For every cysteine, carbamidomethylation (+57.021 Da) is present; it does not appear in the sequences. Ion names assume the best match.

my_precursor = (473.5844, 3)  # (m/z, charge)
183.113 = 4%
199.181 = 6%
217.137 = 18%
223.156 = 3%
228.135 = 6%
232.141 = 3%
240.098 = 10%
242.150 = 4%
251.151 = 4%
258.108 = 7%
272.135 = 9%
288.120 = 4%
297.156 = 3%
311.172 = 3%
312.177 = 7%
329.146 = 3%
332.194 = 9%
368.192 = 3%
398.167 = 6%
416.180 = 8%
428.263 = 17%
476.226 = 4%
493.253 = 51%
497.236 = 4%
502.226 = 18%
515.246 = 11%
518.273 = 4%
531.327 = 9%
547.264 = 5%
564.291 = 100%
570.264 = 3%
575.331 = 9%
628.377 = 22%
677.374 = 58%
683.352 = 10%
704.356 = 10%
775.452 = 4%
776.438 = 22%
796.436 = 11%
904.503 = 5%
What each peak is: 493.253: y4 | 564.291: y5 | 677.374: y6 | 776.438: y7 | 904.503: y8 | 228.135: b3 | 515.246: b6 | 272.135: y2-NH3 | 476.226: y4-NH3 | 547.264: y5-NH3 | 297.156: b4-H2O | 368.192: b5-H2O | 497.236: b6-H2O | 240.098: internal EQ-H2O | 242.150: internal IAG | 258.108: internal EQ | 288.120: internal SAE | 329.146: internal AEQ | 416.180: internal SAEQ
Likeliest peptide: GAVSAEQVIAGFNR
Conf.: 0.90
Other possibilities: none
Modifications: none; Chemical formula: C61H99N19O20; Mass error: -0.0 ppm; Intensity explained: 64%; Bond coverage: 6 of 13; Protein: Prefoldin subunit 2 (PFDN2, Q9UHV9); Location: 19-32; Organism: Homo sapiens

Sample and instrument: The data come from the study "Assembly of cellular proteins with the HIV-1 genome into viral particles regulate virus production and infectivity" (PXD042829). The biological material was derived from Homo sapiens. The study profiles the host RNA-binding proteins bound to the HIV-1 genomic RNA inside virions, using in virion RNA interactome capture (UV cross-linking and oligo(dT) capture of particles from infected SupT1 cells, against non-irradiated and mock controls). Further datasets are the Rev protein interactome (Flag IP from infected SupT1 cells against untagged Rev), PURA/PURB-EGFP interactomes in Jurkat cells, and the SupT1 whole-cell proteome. Sample details: strain: SupT1; material: whole-cell lysate; dataset: whole-cell proteome. Digestion of the proteins employed trypsin. Note that the instrument was Q Exactive. Fragment peaks have been charge-reduced to 1+ wherever their charge could be determined.